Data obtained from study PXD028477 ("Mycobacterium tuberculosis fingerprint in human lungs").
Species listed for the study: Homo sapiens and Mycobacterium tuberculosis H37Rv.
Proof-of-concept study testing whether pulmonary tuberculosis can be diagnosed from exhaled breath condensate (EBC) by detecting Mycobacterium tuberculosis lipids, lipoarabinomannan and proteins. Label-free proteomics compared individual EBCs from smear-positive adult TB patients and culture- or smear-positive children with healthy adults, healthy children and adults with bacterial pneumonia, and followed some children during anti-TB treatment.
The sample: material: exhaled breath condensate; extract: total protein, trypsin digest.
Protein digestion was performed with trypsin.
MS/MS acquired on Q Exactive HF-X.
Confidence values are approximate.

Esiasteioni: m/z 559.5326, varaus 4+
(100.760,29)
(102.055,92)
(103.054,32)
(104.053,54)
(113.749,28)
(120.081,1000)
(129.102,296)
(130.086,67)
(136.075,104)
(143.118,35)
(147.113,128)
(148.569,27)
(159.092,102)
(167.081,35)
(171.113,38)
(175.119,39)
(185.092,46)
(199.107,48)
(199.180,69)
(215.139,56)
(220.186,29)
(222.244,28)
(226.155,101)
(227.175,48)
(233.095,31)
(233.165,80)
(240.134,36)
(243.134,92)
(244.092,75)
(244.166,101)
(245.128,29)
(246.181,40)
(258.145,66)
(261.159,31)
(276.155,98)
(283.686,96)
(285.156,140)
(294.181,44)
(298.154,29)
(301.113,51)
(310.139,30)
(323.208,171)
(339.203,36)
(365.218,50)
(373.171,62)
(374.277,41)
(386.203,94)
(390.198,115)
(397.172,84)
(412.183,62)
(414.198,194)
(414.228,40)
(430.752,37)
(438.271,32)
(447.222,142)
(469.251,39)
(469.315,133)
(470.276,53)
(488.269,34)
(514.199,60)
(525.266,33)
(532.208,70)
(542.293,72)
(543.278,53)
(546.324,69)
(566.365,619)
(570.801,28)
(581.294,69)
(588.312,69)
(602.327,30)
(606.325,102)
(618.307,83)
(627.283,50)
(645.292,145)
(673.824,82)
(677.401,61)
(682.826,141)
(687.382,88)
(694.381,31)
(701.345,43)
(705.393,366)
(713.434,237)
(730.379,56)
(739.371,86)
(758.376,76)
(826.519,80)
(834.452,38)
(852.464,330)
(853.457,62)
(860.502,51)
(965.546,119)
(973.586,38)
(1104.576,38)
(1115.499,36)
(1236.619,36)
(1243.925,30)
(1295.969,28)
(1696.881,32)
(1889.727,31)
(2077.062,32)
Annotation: 147.113 -> y1; 246.181 -> y2; 374.277 -> y3; 546.324 -> y5; 860.502 -> y7; 430.752 -> y7++; 488.269 -> y8++; 1104.576 -> y9; 618.307 -> y10++; 682.826 -> y11++; 739.371 -> y12++; 852.464 -> y14++; 532.208 -> b5; 645.292 -> b6; 758.376 -> b7; 129.102 -> y1-H2O; 130.086 -> y1-NH3; 673.824 -> y11-H2O++; 514.199 -> b5-H2O; 581.294 -> b6-CH4SO; 627.283 -> b6-H2O; 694.381 -> b7-CH4SO; 853.457 -> b8-H2O; 730.379 -> a7; 102.055 -> E immonium; 104.053 -> M immonium; 159.092 -> W immonium
Sequence: M(+15.99)GPTELLIEMEDWKGDKVK (99%)
Formula: C98H159N23O32S2
Bond coverage: 12 of 18
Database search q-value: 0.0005
Protein: Fibrinogen beta chain (FGB, P02675)
Position in protein: 335-353
Protein's organism: Homo sapiens
Observed mass: 2234.101 Da